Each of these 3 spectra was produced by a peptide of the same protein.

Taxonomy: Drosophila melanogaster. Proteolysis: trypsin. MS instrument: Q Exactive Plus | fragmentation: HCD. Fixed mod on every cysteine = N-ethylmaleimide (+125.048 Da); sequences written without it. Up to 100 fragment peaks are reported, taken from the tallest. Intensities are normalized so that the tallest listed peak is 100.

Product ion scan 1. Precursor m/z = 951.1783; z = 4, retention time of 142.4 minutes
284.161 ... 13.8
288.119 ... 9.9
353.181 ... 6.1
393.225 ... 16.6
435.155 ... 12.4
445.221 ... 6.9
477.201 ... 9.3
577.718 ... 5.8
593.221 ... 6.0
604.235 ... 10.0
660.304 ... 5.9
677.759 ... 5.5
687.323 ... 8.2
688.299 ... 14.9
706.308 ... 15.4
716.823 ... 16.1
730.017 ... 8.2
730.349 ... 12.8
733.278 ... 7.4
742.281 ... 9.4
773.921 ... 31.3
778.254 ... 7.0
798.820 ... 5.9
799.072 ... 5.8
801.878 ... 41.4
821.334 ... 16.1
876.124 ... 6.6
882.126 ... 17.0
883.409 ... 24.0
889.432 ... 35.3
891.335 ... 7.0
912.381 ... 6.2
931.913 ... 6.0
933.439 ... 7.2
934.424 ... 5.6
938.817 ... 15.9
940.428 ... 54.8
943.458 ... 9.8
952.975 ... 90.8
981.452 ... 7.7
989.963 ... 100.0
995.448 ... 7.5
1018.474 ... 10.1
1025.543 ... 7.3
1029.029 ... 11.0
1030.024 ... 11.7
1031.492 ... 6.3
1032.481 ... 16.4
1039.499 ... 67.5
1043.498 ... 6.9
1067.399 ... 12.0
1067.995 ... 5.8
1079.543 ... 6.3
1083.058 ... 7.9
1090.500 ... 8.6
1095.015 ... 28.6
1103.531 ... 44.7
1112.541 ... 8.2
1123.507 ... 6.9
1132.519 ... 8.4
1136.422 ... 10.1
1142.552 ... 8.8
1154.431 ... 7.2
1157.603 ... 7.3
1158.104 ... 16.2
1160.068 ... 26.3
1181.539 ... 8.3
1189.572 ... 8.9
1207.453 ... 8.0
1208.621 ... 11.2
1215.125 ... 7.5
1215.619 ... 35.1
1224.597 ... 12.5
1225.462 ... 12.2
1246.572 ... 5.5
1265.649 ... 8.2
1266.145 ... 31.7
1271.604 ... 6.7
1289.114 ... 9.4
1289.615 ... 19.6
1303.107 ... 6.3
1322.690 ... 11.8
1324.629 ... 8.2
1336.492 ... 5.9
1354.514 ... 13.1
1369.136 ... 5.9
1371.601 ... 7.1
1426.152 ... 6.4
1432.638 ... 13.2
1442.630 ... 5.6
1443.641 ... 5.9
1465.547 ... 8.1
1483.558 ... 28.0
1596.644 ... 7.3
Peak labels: {"y(3)": 393.225, "y(7)": 889.432, "y(7)^2": 445.221, "y(8)": 1018.474, "y(9)": 1181.539, "y(12)": 1432.638, "y(12)^2": 716.823, "y(14)^2": 801.878, "y(15)^2": 883.409, "y(16)^2": 940.428, "y(17)^2": 989.963, "y(18)^2": 1039.499, "y(19)^2": 1103.531, "y(20)^2": 1160.068, "y(21)^2": 1224.597, "y(22)^2": 1289.114, "y(23)^2": 1324.629, "b(3)": 288.119, "b(4)": 435.155, "b(6)": 593.221, "b(7)": 706.308, "b(8)": 821.334, "b(10)": 1067.399, "b(11)": 1154.431, "b(12)": 1225.462, "b(13)": 1354.514, "b(14)": 1483.558, "b(15)": 1596.644, "y(16)-NH3^2": 931.913, "y(17)-NH3^2": 981.452, "y(19)-NH3^2": 1095.015, "b(11)-H2O": 1136.422, "b(12)-H2O": 1207.453, "b(13)-H2O": 1336.492, "b(14)-H2O": 1465.547, "y(22)^2 isotope": 1289.615}
Plausible peptides: {"TADM(ox)TGLDMDSAEELQVVNYGIGGHYEPHFDFAR": "99%"}

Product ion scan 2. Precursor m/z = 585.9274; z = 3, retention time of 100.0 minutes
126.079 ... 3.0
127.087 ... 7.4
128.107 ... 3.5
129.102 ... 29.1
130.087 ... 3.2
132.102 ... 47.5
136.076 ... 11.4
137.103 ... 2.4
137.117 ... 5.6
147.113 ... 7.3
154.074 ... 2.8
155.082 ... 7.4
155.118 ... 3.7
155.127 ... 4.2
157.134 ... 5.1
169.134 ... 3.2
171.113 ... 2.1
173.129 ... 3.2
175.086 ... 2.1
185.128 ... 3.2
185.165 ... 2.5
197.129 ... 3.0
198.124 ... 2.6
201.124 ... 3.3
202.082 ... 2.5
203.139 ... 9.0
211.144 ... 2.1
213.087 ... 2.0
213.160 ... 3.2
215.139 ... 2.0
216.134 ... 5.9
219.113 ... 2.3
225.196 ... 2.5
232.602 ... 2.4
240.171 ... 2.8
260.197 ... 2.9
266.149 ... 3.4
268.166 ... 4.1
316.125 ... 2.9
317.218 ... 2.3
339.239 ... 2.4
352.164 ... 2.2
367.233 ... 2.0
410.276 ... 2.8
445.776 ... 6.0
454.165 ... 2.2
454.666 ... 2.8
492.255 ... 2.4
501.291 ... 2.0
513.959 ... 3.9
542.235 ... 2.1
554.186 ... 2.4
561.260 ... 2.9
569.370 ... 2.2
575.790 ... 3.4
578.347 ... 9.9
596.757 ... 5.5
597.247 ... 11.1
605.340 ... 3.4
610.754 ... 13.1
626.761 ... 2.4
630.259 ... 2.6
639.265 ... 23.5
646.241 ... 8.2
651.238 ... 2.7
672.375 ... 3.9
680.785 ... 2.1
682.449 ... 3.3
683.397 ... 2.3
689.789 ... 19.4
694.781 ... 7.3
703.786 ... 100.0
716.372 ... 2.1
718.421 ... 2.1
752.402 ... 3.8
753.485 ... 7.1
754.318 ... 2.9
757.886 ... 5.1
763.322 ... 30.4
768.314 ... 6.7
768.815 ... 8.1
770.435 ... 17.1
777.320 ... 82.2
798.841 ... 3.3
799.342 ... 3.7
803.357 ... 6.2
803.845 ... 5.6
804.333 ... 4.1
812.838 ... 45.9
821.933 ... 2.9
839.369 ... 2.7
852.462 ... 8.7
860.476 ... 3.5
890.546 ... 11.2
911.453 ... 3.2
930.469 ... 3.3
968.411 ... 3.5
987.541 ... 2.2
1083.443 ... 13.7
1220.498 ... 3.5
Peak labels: {"y(1)": 132.102, "y(2)": 203.139, "b(4)": 597.247, "b(6)": 839.369, "b(7)": 968.411, "b(8)": 1083.443, "b(9)": 1220.498, "b(9)^2": 610.754, "b(10)^2": 639.265, "b(11)^2": 703.786, "b(12)^2": 777.320, "b(13)^2": 812.838, "y(2)-H2O": 185.128, "b(10)-H2O^2": 630.259, "b(11)-H2O^2": 694.781, "b(12)-H2O^2": 768.314, "b(13)-NH3^2": 804.333, "FA internal": 219.113, "b(12)-H2O^2 isotope": 768.815}
Plausible peptides: {"RPCDLEEDHGEFAI": "99%"}

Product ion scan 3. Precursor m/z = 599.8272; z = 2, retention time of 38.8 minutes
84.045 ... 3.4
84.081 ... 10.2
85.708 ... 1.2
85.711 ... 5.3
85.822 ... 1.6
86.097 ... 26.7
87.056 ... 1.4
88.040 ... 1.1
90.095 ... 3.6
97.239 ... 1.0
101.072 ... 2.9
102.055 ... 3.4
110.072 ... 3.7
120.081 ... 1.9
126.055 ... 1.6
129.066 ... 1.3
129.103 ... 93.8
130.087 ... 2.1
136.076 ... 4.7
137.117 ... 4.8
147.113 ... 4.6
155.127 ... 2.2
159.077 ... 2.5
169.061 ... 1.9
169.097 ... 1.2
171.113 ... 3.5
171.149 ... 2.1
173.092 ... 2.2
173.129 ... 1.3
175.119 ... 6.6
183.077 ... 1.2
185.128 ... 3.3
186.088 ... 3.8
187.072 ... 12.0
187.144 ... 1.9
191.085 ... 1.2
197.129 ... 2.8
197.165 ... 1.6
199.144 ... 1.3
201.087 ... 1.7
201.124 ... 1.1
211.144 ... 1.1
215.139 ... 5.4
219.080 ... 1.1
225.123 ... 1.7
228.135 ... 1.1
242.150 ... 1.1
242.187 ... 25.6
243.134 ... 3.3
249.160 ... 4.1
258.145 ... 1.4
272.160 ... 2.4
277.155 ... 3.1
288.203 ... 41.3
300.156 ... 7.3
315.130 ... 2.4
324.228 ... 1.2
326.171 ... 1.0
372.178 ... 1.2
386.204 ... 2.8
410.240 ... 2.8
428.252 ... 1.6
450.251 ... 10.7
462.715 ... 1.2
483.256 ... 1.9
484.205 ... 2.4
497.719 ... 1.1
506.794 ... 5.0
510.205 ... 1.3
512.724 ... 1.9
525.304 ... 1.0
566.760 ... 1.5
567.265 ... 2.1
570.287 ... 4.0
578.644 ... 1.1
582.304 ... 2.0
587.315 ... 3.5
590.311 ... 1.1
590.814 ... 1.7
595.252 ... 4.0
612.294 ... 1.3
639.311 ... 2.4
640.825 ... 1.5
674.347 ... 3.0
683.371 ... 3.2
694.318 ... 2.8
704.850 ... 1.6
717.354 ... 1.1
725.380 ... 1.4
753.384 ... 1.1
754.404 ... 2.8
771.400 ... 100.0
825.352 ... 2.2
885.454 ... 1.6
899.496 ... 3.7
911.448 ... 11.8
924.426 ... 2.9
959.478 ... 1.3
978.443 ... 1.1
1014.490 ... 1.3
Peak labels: {"y(1)": 175.119, "y(2)": 288.203, "y(5)": 587.315, "y(6)": 674.347, "y(7)": 771.400, "y(7)^2": 386.204, "y(8)": 899.496, "y(8)^2": 450.251, "y(9)^2": 506.794, "b(2)": 187.072, "b(3)": 300.156, "b(4)": 428.252, "b(5)": 525.304, "b(9)": 911.448, "y(5)-NH3": 570.287, "y(7)-H2O": 753.384, "b(2)-H2O": 169.061, "b(4)-H2O": 410.240, "a(2)": 159.077, "a(3)": 272.160, "EL-CO internal": 215.139, "EL-H2O internal": 225.123, "LK internal": 242.187, "EL internal": 243.134, "PSPSD internal": 484.205, "immonium E-H2O": 84.045, "immonium K-NH3": 84.081, "immonium L/I": 86.097, "immonium D": 88.040, "immonium E": 102.055}
Plausible peptides: {"GELKPSPSDLR": "99%"}

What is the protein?
procollagen-proline 4-dioxygenase (PH4alphaEFB, Q9VA69).

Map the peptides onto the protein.
GELKPSPSDLR (308-318), TADMTGLDMDSAEELQVVNYGIGGHYEPHFDFAR (412-445), RPCDLEEDHGEFAI (537-550).

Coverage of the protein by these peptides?
In residues: 59 of 550, or 11%.